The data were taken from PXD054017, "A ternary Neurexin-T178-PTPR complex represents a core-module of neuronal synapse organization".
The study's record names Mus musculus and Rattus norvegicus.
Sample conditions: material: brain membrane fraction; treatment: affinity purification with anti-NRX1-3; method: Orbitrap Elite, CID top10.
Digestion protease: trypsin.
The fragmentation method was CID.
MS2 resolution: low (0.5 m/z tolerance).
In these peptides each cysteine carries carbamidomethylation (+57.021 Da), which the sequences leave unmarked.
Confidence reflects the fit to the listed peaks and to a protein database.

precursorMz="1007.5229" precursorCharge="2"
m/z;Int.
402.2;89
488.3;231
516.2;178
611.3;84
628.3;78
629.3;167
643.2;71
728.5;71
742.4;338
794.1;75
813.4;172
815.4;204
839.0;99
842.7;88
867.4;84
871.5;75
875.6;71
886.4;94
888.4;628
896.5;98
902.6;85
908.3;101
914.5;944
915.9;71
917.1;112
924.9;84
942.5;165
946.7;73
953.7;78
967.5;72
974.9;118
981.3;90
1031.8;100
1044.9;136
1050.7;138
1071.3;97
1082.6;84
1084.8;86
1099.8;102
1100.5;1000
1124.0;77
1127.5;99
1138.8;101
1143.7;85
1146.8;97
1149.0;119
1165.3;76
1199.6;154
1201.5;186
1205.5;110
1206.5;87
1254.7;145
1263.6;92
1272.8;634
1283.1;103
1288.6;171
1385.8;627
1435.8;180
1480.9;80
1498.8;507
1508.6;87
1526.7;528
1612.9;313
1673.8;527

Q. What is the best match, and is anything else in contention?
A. AGLVFPTEVWTALLNYGY
Conf.: 99%

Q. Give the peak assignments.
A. 402.2 (y3 +YGY) | 516.2 (y4 +N) | 629.3 (y5 +L) | 742.4 (y6 +L) | 813.4 (y7 +A) | 1100.5 (y9 +WT) | 1199.6 (y10 +V) | 1526.7 (y13 +PTE) | 1673.8 (y14 +F) | 488.3 (b5) | 815.4 (b8 +PTE) | 1201.5 (b11 +VWT) | 1272.8 (b12 +A) | 1385.8 (b13 +L) | 1498.8 (b14 +L) | 1612.9 (b15 +N) | 611.3 (y5-H2O) | 1508.6 (y13-H2O) | 1254.7 (b12-H2O) | 1480.9 (b14-H2O) | 896.5 (b9-H2O or y8-H2O) | 914.5 (y8 or b9) | 1082.6 (b10-H2O or y9-H2O)

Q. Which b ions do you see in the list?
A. b5, b8, b11, b12, b13, b14 and b15.